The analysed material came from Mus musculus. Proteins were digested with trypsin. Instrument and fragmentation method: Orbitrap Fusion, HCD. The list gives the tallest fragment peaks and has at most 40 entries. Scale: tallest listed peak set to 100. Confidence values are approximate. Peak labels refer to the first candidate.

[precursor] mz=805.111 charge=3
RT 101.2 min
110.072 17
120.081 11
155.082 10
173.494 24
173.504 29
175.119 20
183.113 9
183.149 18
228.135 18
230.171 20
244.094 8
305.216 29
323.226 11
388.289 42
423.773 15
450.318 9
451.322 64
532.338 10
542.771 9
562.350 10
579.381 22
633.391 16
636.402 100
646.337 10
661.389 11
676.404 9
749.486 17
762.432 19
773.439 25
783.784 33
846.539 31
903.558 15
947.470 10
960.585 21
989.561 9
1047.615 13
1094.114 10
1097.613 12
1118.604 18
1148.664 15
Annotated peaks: 451.322 [y1]; 579.381 [y2]; 636.402 [y3]; 749.486 [y4]; 846.539 [y5]; 423.773 [y5²⁺]; 903.558 [y6]; 960.585 [y7]; 1047.615 [y8]; 1148.664 [y9]; 228.135 [b2]; 989.561 [b6]; 1118.604 [b7]; 562.350 [y2-NH3]; 155.082 [int. GP]; 244.094 [int. NE]; 633.391 [int. EAK(+304.21)]; 762.432 [int. EAK(+304.21)E]; 120.081 [imm F]; 305.216 [cleaved tag]
Top candidate: LNEAK(+304.21)EEFTSGGPLGQK(+304.21), confident
PTMs: a TMTpro tag on K5 and a TMTpro tag on K17 | Theoretical neutral mass: 2412.3146 Da | Share of listed intensity explained: 58% | Protein match: Platelet-activating factor acetylhydrolase IB subunit beta (Pafah1b1, P63005) | Residues: 72-88 | Organism: Mus musculus